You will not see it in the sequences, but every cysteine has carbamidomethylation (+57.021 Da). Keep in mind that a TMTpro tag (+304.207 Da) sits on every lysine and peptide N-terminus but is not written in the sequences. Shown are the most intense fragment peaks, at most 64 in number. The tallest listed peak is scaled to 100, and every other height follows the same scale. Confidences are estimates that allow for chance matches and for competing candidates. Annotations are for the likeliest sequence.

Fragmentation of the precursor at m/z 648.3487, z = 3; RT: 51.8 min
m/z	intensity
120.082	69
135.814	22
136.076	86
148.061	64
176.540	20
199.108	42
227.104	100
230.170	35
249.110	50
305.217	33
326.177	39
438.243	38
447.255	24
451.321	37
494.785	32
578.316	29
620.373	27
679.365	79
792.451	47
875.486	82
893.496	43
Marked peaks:
mz,ion
148.061,y1
249.110,y2
578.316,b3
679.365,b4
792.451,b5
893.496,b6
875.486,b6-H2O
199.108,internal-TP
227.104,internal-PE
136.076,immonium Y
305.217,intact tag
What it could be:
* GSETLTLYVTPEVTE: 90%
Modified residues: only the fixed ones
Elemental formula: C80[13C]7H140N16[15N]2O31
Intensity explained: 66%
Bonds covered: 6 of 14
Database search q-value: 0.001
From protein: Serine protease HTRA2, mitochondrial (Htra2, Q9JIY5)
Precursor neutral mass: 1942.024 Da
Stretches of unproven order: G1-E3, L7-V13

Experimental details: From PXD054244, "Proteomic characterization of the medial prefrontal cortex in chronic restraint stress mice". Source species: Mus musculus. Sample conditions: material: medial prefrontal cortex. Proteolytic enzyme: trypsin. The measurements were made on Orbitrap Fusion Lumos.